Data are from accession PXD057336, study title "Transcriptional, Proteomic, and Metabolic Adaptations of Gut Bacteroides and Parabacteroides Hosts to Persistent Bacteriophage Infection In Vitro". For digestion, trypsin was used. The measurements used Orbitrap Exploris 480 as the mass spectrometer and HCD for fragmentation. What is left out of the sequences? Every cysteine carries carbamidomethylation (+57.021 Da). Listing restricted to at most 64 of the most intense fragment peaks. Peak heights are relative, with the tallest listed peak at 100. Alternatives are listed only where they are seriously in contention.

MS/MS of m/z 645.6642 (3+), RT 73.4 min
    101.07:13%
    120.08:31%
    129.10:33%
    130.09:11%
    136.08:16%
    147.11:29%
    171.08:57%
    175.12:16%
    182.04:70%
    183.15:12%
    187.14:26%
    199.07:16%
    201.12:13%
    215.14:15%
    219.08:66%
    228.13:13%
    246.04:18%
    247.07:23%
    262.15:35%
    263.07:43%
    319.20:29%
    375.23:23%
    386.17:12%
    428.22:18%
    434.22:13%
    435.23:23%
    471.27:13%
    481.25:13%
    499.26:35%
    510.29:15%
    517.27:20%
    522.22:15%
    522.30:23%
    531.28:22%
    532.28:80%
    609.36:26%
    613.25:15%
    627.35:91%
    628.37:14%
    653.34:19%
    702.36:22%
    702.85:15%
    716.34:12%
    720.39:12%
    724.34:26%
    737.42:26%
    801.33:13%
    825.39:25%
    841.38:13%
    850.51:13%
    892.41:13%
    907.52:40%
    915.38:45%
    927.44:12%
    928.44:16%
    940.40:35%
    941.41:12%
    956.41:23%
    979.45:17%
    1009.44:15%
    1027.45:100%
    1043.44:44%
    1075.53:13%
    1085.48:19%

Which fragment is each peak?
147.11  y1
510.29  y4
609.36  y5
737.42  y6
850.51  y7
907.52  y8
801.33  b7
915.38  b8
1085.48  b10
129.10  y1-18
130.09  y1-17
720.39  y6-17
101.07  imm(Q)
136.08  imm(Y)

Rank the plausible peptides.
VDDRDEANLGLQVSYIK [high]